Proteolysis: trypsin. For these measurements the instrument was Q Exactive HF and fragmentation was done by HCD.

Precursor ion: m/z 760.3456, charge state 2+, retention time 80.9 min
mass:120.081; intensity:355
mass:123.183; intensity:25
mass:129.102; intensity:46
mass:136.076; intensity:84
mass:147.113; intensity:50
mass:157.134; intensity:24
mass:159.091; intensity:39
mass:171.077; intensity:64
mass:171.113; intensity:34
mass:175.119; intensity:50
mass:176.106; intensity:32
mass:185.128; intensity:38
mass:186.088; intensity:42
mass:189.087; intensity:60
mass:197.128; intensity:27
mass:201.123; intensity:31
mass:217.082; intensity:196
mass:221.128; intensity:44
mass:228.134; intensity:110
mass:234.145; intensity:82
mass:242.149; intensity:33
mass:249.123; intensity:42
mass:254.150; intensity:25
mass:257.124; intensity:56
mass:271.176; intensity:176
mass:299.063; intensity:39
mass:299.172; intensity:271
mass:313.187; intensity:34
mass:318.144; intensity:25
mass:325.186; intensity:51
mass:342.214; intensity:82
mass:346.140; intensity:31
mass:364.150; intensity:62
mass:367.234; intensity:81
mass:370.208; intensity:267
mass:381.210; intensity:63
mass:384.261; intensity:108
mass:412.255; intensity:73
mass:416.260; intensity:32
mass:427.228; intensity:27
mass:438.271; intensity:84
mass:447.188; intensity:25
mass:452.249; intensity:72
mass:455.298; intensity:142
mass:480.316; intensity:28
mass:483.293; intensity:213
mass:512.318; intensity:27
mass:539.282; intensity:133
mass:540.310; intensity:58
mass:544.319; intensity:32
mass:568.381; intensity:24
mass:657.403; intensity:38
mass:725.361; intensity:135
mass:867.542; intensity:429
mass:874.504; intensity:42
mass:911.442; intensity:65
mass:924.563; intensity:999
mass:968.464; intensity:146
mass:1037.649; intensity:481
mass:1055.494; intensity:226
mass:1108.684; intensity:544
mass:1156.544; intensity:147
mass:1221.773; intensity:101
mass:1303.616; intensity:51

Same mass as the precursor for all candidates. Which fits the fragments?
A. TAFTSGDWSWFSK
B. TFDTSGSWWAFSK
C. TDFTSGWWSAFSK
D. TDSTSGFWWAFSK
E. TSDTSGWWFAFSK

The answer is C. b and y ions with a match: 3 for A, 10 for B, 13 for C, 6 for D and 5 for E.

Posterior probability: 99%
Peak assignments: 147.113 y1 | 234.145 y2 | 381.210 y3 | 452.249 y4 | 539.282 y5 | 725.361 y6 | 911.442 y7 | 968.464 y8 | 1055.494 y9 | 1156.544 y10 | 1303.616 y11 | 217.082 b2 | 364.150 b3 | 129.102 y1-H2O | 346.140 b3-H2O | 447.188 b4-H2O | 189.087 a2 | 120.081 immonium F | 159.091 immonium W